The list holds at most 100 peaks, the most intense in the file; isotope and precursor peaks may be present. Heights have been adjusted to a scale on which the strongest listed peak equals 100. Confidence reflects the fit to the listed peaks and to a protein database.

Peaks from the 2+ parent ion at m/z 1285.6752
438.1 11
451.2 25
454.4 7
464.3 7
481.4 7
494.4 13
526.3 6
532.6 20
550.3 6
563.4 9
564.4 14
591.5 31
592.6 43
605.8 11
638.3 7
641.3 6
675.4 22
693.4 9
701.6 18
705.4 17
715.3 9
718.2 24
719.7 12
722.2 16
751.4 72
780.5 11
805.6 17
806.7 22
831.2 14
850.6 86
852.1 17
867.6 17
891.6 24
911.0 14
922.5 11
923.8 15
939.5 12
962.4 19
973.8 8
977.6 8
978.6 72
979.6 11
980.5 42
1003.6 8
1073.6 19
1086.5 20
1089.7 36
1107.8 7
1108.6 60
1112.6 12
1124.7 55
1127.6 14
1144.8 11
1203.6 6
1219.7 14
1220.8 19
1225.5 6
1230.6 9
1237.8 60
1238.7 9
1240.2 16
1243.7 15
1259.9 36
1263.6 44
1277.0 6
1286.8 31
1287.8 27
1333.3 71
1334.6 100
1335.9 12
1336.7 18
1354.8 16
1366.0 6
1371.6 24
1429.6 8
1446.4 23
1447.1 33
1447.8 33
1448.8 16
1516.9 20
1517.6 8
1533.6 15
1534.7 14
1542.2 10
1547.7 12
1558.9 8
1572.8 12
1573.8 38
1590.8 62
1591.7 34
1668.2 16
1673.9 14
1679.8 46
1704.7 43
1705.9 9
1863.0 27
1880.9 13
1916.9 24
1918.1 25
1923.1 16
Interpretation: SGGNPLQNVLGSLGGLQSSIQTEWK (99%)
Modified residues: none
Elemental formula: C111H180N32O38
Error: +8.6 ppm
Bonds covered: 10 of 24
Protein: Uncharacterized protein YggN (yggN, P0ADT1)
Residues: 183-207
Organism: Escherichia coli
Neutral mass: 2569.336 Da
Order not fixed by the main ion series: S1-L6, N8-V9, G11-S12, L16-Q17, S19-Q21, T22-K25
Explained peaks: 563.4 is y4; 891.6 is y7; 978.6 is y8; 1219.7 is y10; 1447.1 is y13; 1590.8 is y15; 1916.9 is y18; 526.3 is b6; 867.6 is b9; 980.5 is b10; 1124.7 is b12; 1237.8 is b13; 1679.8 is b18; 1516.9 is y14-NH3; 1572.8 is y15-H2O; 751.4 is b8-NH3; 962.4 is b10-H2O; 1107.8 is b12-NH3; 1220.8 is b13-NH3; 1863.0 is b20-NH3; 979.6 is y8 isotope; 1238.7 is b13 isotope; 1591.7 is y15 isotope; 1918.1 is y18 isotope

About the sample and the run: The sample under study is from Escherichia coli. The sample: material: cells. The digest was prepared with trypsin. MS instrument: LTQ Orbitrap Elite | fragmentation: CID. Fragment tolerance: 0.5 m/z.